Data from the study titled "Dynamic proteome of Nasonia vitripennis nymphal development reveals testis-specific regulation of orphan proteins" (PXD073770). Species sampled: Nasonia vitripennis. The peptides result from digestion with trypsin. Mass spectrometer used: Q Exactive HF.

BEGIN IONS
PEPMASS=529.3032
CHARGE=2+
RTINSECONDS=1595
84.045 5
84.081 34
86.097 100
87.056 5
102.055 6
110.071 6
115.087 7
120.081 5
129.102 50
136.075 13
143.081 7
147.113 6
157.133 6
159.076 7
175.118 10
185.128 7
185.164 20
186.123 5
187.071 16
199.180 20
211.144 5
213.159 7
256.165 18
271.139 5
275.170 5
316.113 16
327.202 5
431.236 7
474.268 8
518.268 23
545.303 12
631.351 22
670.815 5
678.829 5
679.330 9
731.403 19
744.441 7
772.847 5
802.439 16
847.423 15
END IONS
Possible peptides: {"AAIASVAAQGKA": "99%"}
Mods: none
Chemical formula: C45H80N14O15
Calculated mass: 1056.5928 Da
Precursor mass error: -0.9 ppm
Backbone bonds with an ion: 6 of 11
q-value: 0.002
Organism: Nasonia vitripennis
Annotation:
* 275.170 = y3+
* 474.268 = y5+
* 545.303 = y6+
* 731.403 = y8+
* 802.439 = y9+
* 143.081 = b2+
* 256.165 = b3+
* 327.202 = b4+
* 115.087 = a2+
* 271.139 = int(AAQ)
* 84.045 = immonium Q-NH3
* 84.081 = immonium K-NH3
* 86.097 = immonium L/I